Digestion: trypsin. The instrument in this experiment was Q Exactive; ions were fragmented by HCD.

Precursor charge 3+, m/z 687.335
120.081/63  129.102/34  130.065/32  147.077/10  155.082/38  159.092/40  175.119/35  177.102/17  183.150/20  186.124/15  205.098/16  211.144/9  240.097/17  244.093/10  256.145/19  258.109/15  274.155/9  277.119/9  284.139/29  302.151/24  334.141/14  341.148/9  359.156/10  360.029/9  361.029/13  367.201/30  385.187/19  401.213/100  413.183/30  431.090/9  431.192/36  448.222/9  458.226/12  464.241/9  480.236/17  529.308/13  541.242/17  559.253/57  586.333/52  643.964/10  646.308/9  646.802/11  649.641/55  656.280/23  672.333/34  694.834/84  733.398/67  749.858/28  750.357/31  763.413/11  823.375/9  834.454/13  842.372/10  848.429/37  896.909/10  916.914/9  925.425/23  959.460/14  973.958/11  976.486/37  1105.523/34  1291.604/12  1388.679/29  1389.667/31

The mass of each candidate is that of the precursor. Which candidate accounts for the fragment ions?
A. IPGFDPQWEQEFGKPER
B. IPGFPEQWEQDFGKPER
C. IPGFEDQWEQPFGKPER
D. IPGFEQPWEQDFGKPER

The answer is D, IPGFEQPWEQDFGKPER. Count the b and y ions that match: 11 for A, 16 for B, 11 for C and 19 for D.

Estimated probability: 99%
Matched peaks: 120.08 is imm F, 155.08 is int PG, 159.09 is imm W, 175.12 is y1, 177.10 is int GF-28, 183.15 is a2, 186.12 is int GK, 205.10 is int GF, 211.14 is b2, 240.10 is int EQ-18, 244.09 is int QD, 256.15 is int PW-28, 258.11 is int EQ, 277.12 is int FE, 284.14 is int PW, 302.15 is int PGF, 334.14 is int GFE, 367.20 is y6^2, 401.21 is y3, 413.18 is int PWE, 431.19 is int PGFE, 448.22 is int DFGK, 480.24 is y8-17^2, 529.31 is y4, 541.24 is int EQPW, 559.25 is int PGFEQ, 586.33 is y5, 646.31 is y10^2, 649.64 is y16^3, 672.33 is b6, 694.83 is y11^2, 733.40 is y6, 749.86 is y12-18^2, 750.36 is y12-17^2, 823.38 is y13^2, 848.43 is y7, 896.91 is y14^2, 916.91 is y15-17^2, 925.43 is y15^2, 959.46 is y8-17, 973.96 is y16^2, 976.49 is y8, 1105.52 is y9, 1291.60 is y10, 1388.68 is y11